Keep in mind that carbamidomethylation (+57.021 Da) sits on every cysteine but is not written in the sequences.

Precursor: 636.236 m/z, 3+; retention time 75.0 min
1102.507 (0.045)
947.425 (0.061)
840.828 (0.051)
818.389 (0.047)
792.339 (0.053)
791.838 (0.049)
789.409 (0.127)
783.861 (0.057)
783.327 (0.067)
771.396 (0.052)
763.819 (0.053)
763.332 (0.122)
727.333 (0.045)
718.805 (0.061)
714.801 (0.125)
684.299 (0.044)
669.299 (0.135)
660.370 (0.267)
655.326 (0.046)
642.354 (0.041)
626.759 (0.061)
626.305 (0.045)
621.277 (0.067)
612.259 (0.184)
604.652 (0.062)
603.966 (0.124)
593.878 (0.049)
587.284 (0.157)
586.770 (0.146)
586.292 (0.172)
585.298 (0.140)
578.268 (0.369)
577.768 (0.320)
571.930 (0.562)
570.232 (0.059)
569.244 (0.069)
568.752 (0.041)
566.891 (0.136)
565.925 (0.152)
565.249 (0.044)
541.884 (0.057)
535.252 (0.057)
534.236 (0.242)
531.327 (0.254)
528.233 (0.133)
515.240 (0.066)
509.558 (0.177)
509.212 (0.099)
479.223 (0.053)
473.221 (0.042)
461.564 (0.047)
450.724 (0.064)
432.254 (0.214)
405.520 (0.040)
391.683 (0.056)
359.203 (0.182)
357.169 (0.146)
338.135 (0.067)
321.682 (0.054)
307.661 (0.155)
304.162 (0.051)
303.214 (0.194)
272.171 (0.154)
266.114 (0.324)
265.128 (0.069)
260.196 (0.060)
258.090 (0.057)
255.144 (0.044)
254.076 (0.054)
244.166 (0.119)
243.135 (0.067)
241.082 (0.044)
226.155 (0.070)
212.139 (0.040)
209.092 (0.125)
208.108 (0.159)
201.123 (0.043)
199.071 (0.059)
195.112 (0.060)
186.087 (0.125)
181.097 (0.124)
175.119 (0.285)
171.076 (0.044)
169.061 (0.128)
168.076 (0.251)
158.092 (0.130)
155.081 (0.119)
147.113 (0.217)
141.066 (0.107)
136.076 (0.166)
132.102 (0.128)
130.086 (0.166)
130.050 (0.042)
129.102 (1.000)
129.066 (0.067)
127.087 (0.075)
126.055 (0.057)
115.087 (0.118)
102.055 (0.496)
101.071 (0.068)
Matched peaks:
mz,ion
101.071,a(1)
102.055,Imm-E
129.102,y(1)-H2O
130.086,y(1)-NH3
147.113,y(1)
158.092,a(2)
168.076,b(2)-H2O
169.061,b(2)-NH3
186.087,b(2)
255.144,a(3)
265.128,b(3)-H2O
266.114,b(3)-NH3
303.214,y(2)
321.682,y(5)-H2O^2+
432.254,y(3)
450.724,y(7)-H2O^2+
531.327,y(4)
642.354,y(5)-H2O
660.370,y(5)
771.396,y(6)-H2O
789.409,y(6)
840.828,y(14)-H3PO4^2+
1102.507,y(9)-H3PO4
Plausible peptides:
- QGPPCS[+79.9663]DS[+79.9663]EEEVERK (confident)
Monoisotopic mass: 1905.6853 Da
Share of listed intensity explained: 35%
Observed mass: 1905.686 Da
Residues the ladder does not order: Q1-G2, P3-E9

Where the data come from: The sample under study is from Homo sapiens. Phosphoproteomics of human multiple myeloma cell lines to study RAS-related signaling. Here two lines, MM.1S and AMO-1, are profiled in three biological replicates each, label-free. For digestion, trypsin was used. MS/MS on Q Exactive Plus, fragmentation by HCD.